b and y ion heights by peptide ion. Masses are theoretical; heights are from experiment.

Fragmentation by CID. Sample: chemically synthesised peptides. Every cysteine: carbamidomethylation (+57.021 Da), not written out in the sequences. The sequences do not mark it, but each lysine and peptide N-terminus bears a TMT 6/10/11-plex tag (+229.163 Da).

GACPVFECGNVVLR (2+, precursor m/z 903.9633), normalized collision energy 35
287.192=11 b1
288.203=2 y2
358.229=20 b2
387.271=4 y3
473.742=2 y8²⁺
486.340=5 y4
518.259=50 b3
596.811=2 y10²⁺
600.383=2 y5
615.312=6 b4
645.337=3 y11²⁺
657.404=11 y6
714.381=45 b5
760.871=4 y13²⁺
817.435=59 y7
861.449=34 b6
946.477=21 y8
990.492=48 b7
1093.546=38 y9
1150.522=8 b8
1192.614=7 y10
1207.544=5 b9
1289.667=100 y11
1321.587=12 b10
1420.655=12 b11
1449.698=28 y12
1519.724=14 b12
1520.735=17 y13
1632.807=21 b13

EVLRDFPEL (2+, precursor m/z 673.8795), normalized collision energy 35
358.197=13 y3
359.213=18 b1
364.237=7 b4²⁺
421.750=82 b5²⁺
445.243=1 y7²⁺
458.281=11 b2
495.285=17 b6²⁺
505.266=17 y4
543.811=16 b7²⁺
571.365=11 b3
608.332=100 b8²⁺
727.466=2 b4
776.394=3 y6
842.493=28 b5
889.478=7 y7
988.546=18 y8
989.562=15 b6
1215.657=1 b8

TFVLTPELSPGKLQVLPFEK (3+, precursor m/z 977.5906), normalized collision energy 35
331.218=9 b1
376.276=19 y1
478.286=28 b2
577.355=4 b3
690.439=4 b4
749.440=8 y4
780.500=1 y9²⁺
809.011=3 y10²⁺
862.524=51 y5
888.539=1 b6
921.561=24 b13²⁺
957.595=28 y13²⁺
961.592=19 y6
985.590=24 b14²⁺
1017.582=17 b7
1022.116=9 y14²⁺
1035.124=51 b15²⁺
1070.643=100 y15²⁺
1089.651=17 y7
1091.666=68 b16²⁺
1121.167=44 y16²⁺
1130.666=15 b8
1177.709=35 y17²⁺
1202.735=21 y8
1213.727=5 b18²⁺
1217.698=25 b9
1227.243=15 y18²⁺
1278.248=12 b19²⁺
1300.777=16 y19²⁺
1371.772=3 b11
1559.993=3 y9
1617.014=3 y10
1714.067=11 y11
1801.099=4 y12